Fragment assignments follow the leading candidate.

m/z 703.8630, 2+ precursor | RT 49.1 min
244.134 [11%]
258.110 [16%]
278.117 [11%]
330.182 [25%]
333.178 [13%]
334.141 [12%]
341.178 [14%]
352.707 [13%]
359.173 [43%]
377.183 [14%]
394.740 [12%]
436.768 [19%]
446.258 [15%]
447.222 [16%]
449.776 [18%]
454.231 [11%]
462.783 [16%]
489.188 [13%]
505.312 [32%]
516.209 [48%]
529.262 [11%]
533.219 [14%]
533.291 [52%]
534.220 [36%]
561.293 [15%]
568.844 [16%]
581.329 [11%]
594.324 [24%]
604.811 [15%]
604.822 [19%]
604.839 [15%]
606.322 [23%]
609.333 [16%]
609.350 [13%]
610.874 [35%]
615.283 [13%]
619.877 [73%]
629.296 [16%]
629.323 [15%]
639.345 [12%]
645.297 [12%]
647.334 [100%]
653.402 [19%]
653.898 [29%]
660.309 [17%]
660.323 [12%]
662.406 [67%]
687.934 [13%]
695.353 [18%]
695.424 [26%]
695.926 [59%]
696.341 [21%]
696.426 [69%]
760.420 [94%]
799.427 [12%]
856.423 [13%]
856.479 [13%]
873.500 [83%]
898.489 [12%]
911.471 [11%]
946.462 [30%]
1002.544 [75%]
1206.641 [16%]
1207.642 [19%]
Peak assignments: 333.178 = y(3) +GEK | 446.258 = y(4) +L | 533.291 = y(5) +S | 647.334 = y(6) +N | 760.420 = y(7) +L | 873.500 = y(8) +L | 1002.544 = y(9) +E | 1206.641 = y(11) +GF | 639.345 = y(12)^2 +A | 258.110 = b(3) +EAG | 534.220 = b(5) +FE | 629.323 = y(6)-18 | 856.479 = y(8)-17 | 516.209 = b(5)-18 | 629.296 = b(6)-18 | 856.423 = b(8)-18 | 695.353 = prec-17^2 | 334.141 = internal GFE | 447.222 = internal GFEL | 1207.642 = y(11)+i
Ranked matches:
1) EAGFELLNSLGEK (prob. 99%)
Monoisotopic mass: 1405.7089 Da | Precursor mass error: +1.8 ppm | Intensity explained: 41% | Backbone bonds with an ion: 10 of 12 | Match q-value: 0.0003 | Order not fixed by the main ion series: G11-K13

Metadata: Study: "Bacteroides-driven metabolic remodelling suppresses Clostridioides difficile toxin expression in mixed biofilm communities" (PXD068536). The specimen is from Phocaeicola dorei CL02T00C15. Sample conditions: strain: CL02T00C15; medium: SAB+ broth. The proteins were cleaved with trypsin. The instrument used was timsTOF Pro.